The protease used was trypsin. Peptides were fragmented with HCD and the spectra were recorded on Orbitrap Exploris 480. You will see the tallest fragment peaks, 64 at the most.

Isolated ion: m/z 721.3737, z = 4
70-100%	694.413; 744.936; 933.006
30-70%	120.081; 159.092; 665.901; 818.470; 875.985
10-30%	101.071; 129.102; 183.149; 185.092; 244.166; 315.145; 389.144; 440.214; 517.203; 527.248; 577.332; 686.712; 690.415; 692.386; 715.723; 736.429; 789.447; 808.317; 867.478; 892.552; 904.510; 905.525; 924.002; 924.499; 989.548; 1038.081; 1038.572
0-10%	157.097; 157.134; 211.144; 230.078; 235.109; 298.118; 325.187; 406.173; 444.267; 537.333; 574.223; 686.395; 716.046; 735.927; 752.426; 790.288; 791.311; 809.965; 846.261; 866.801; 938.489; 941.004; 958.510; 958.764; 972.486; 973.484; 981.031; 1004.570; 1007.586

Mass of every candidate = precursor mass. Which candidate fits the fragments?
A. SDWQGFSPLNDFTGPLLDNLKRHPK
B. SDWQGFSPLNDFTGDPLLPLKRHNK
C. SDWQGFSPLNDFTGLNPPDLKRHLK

A fits best. The number of matched b and y ions is 18 for A, 15 for B and 14 for C.

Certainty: 0.99
Peak assignments:
m/z 101.071: imm(Q)
m/z 120.081: imm(F)
m/z 129.102: y1-H2O
m/z 157.097: internal SP-CO
m/z 159.092: imm(W)
m/z 183.149: internal PL-CO
m/z 185.092: internal SP
m/z 211.144: internal PL
m/z 230.078: internal ND
m/z 235.109: internal FS
m/z 244.166: y2
m/z 315.145: internal WQ
m/z 325.187: internal PLN
m/z 389.144: b3
m/z 440.214: internal PLND
m/z 444.267: y11^3
m/z 517.203: b4
m/z 537.333: y4
m/z 574.223: b5
m/z 665.901: y11^2
m/z 692.386: y18^3
m/z 694.413: y12^2
m/z 735.927: y13-H2O^2
m/z 736.429: y13-NH3^2
m/z 744.936: y13^2
m/z 791.311: b7-NH3
m/z 808.317: b7
m/z 809.965: y14-NH3^2
m/z 818.470: y14^2
m/z 867.478: y15-NH3^2
m/z 875.985: y15^2
m/z 892.552: y7
m/z 924.002: y16-H2O^2
m/z 924.499: y16-NH3^2
m/z 933.006: y16^2
m/z 981.031: y17-NH3^2
m/z 989.548: y17^2
m/z 1007.586: y8
m/z 1038.081: y18^2